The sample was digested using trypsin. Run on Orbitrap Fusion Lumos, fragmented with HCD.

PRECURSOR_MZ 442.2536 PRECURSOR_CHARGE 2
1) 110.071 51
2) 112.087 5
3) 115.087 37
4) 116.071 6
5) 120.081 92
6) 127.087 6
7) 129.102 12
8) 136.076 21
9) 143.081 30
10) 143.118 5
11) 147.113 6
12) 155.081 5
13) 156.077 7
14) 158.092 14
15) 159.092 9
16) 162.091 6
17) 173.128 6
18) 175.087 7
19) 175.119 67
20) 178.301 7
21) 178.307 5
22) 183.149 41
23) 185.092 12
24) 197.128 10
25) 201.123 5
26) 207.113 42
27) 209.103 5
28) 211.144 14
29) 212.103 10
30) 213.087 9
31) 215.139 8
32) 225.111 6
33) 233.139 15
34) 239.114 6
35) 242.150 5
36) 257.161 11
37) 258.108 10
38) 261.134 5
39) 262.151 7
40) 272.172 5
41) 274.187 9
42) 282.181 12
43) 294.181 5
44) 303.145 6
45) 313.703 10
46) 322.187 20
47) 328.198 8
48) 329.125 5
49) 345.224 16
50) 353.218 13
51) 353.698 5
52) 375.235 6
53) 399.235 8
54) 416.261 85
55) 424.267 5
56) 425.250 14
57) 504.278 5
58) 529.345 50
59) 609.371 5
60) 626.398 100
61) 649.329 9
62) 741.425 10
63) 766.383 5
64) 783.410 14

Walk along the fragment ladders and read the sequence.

For the precursor at m/z 442.2536 in charge state 2+, the neutral mass is 882.493 Da.

Start at 19.018 (water plus a proton) and follow the y series from the C-terminus:
y1 175.119: +156.101 = R
y2 274.187: +99.068 = V
y3 345.224: +71.037 = A
y4 416.261: +71.037 = A
y5 529.345: +113.084 = L/I
y6 626.398: +97.053 = P
y7 741.425: +115.027 = D
MH+ minus the last y ion: 142.07 = a mass that would fit A + A

b ions: N-terminus first, starting mass one proton (1.007):
b2 143.081: +142.074 = a mass that would fit A + A
b3 258.108: +115.027 = D

That gives [gap 142.074]DPLAAVR; these steps do not settle the rest. Mass does not tell L from I, so L stands for either.

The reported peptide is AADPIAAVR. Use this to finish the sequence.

The gap of 142.074 is AA, calculated 142.074.
Its calculated mass is 882.492 Da, and the precursor gives 882.493.

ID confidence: 99%
Fragment assignments: 175.119 y(1), 274.187 y(2), 345.224 y(3), 416.261 y(4), 529.345 y(5), 626.398 y(6), 313.703 y(6)^2, 741.425 y(7), 143.081 b(2), 258.108 b(3), 158.092 y(1)-17, 257.161 y(2)-17, 328.198 y(3)-17, 399.235 y(4)-17, 609.371 y(6)-17, 115.087 a(2), 183.149 int PI-28, 185.092 int DP-28, 211.144 int PI, 213.087 int DP, 242.150 int AAV, 282.181 int PIA, 353.218 int PIAA, 112.087 R-17 immonium